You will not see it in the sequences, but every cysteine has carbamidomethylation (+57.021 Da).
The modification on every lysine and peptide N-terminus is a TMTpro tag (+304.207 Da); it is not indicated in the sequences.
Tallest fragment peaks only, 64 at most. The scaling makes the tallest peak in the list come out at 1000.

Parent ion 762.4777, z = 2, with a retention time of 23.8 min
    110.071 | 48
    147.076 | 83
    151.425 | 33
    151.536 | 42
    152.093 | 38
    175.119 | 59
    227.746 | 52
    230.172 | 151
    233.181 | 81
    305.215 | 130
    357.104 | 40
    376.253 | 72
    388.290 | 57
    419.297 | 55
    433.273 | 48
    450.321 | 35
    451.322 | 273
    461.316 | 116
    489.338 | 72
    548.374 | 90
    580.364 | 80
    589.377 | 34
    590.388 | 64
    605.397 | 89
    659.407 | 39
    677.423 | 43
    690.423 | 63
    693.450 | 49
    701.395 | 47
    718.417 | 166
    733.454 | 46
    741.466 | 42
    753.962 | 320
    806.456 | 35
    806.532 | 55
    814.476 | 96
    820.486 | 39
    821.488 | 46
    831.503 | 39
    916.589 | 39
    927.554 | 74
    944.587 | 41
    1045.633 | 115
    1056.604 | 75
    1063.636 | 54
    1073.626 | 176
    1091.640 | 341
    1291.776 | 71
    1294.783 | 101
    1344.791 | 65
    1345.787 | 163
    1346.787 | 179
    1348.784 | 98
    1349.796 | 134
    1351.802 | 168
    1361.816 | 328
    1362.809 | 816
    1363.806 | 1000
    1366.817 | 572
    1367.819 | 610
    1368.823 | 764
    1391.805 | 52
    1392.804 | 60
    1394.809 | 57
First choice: RQELLEK (prob. 0.80) / REQLIEK (prob. 0.20)
Measured neutral mass: 1522.941 Da
Annotation for the leading candidate:
    110.071 | 48 [?]
    147.076 | 83 [?]
    151.425 | 33 [?]
    151.536 | 42 [?]
    152.093 | 38 [?]
    175.119 | 59 [?]
    227.746 | 52 [?]
    230.172 | 151 [?]
    233.181 | 81 [?]
    305.215 | 130 [intact tag]
    357.104 | 40 [?]
    376.253 | 72 [?]
    388.290 | 57 [?]
    419.297 | 55 [?]
    433.273 | 48 [?]
    450.321 | 35 [?]
    451.322 | 273 [y1]
    461.316 | 116 [b1]
    489.338 | 72 [?]
    548.374 | 90 [?]
    580.364 | 80 [y2]
    589.377 | 34 [b2]
    590.388 | 64 [?]
    605.397 | 89 [?]
    659.407 | 39 [?]
    677.423 | 43 [?]
    690.423 | 63 [a3]
    693.450 | 49 [y3]
    701.395 | 47 [b3-NH3]
    718.417 | 166 [b3]
    733.454 | 46 [?]
    741.466 | 42 [?]
    753.962 | 320 [p-NH3++]
    806.456 | 35 [?]
    806.532 | 55 [y4]
    814.476 | 96 [b4-NH3]
    820.486 | 39 [?]
    821.488 | 46 [?]
    831.503 | 39 [b4]
    916.589 | 39 [a5]
    927.554 | 74 [b5-NH3]
    944.587 | 41 [b5]
    1045.633 | 115 [y6-H2O]
    1056.604 | 75 [b6-NH3]
    1063.636 | 54 [y6]
    1073.626 | 176 [b6]
    1091.640 | 341 [?]
    1291.776 | 71 [?]
    1294.783 | 101 [?]
    1344.791 | 65 [?]
    1345.787 | 163 [?]
    1346.787 | 179 [?]
    1348.784 | 98 [?]
    1349.796 | 134 [?]
    1351.802 | 168 [?]
    1361.816 | 328 [?]
    1362.809 | 816 [?]
    1363.806 | 1000 [?]
    1366.817 | 572 [?]
    1367.819 | 610 [?]
    1368.823 | 764 [?]
    1391.805 | 52 [?]
    1392.804 | 60 [?]
    1394.809 | 57 [?]

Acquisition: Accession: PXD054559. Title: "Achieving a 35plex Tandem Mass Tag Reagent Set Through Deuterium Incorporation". Sampled organism(s): Homo sapiens. Sample details: material: cells. The sample was digested using trypsin. Tandem mass spectra were obtained by HCD.